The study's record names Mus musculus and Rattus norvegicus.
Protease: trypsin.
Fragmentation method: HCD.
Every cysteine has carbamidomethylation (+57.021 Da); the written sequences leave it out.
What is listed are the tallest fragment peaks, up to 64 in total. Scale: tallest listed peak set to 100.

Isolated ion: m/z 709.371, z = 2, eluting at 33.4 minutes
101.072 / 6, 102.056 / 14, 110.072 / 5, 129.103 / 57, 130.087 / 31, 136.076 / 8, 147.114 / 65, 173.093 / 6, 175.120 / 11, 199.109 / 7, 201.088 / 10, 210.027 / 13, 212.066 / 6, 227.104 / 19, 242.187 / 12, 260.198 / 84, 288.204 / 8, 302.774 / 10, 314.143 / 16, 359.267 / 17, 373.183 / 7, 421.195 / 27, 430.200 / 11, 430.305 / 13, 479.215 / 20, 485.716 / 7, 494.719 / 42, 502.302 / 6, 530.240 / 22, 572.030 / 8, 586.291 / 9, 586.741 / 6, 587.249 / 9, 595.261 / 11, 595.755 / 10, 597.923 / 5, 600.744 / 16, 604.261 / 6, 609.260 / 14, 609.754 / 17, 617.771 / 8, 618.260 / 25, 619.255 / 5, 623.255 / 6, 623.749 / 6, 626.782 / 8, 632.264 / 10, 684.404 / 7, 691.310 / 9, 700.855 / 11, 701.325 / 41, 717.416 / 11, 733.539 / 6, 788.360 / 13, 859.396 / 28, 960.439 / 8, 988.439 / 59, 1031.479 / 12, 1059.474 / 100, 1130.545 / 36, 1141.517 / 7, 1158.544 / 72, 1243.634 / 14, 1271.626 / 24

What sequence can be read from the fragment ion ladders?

The 2+ precursor ion, m/z 709.371, has neutral mass 1416.727 Da.

y-ion series, C-terminus onward, starting at 19.018 (water plus a proton):
y1 147.114: +128.096 = K
y2 260.198: +113.084 = L/I
y3 359.267: +99.069 = V
y4 430.305: +71.038 = A
y 717.416: +287.111 = a gap that fits T + W (order open)
Step from the final y ion to the whole peptide (MH+): 700.32 = an unread stretch

b ladder, read from the N-terminal end, beginning with a proton (1.007):
b 373.183: +372.176 = perhaps W + W
b 586.291: +213.108 = a gap that fits G + R, or N + V (order open)
b 701.325: +115.034 = D
b 788.360: +87.035 = S
b 859.396: +71.036 = A
b 988.439: +129.043 = E
b 1059.474: +71.035 = A
b 1158.544: +99.070 = V
b 1271.626: +113.082 = L/I
From the last b ion to the whole peptide (MH+ - H2O): 128.10 = K

These steps get as far as <372.176><213.108>DSAEAVLK, leaving the gaps open. Each L may be isoleucine.

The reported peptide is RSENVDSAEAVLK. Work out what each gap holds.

Gap 372.176 -> RSE (372.176)
Gap 213.108 -> NV (213.111)
Calculated mass 1416.721 Da; observed 1416.727 Da.

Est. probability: 0.99
Fragment assignments: 102.056: immonium E; 129.103: y1-H2O; 130.087: y1-NH3; 147.114: y1; 173.093: internal AE-CO; 201.088: internal AE; 242.187: y2-H2O; 260.198: y2; 359.267: y3; 373.183: b3; 421.195: b8-H2O^2; 430.200: b8^2; 430.305: y4; 485.716: b9-H2O^2; 494.719: b9^2; 530.240: b10^2; 586.291: b5; 700.855: p-NH3^2; 701.325: b6; 717.416: y7; 788.360: b7; 859.396: b8; 960.439: a9; 988.439: b9; 1031.479: a10; 1059.474: b10; 1130.545: a11; 1141.517: b11-NH3; 1158.544: b11; 1243.634: a12; 1271.626: b12